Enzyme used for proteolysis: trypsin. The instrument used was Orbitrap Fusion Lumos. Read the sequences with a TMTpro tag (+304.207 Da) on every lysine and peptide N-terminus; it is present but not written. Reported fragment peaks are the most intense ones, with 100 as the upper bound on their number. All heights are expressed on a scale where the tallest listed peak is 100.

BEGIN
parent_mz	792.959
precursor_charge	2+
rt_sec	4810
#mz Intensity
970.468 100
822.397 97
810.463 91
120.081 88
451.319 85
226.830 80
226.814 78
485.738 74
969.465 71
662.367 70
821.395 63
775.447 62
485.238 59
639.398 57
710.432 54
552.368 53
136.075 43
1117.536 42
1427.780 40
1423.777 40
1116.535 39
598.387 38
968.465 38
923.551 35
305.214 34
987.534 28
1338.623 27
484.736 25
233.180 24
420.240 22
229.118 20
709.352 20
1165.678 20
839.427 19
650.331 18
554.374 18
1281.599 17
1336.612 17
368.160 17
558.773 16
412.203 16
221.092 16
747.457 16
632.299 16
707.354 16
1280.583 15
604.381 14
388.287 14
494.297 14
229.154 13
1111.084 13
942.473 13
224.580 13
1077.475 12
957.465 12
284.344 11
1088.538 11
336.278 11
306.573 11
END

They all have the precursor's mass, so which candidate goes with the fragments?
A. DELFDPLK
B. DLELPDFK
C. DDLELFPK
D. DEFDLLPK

Candidate B.

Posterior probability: 0.95
Matched peaks:
120.081  imm(F)
305.214  intact tag
420.240  b1
451.319  y1
598.387  y2
662.367  b3
747.457  a4
775.447  b4
810.463  y4
923.551  y5
987.534  b6
1165.678  y7
Probably co-isolated: SEEGNFFYGVEVASTK (3+), giving y2 552.368, y3 639.398, b3 650.331, b4 707.354, y4 710.432, b5 821.395, b6 968.465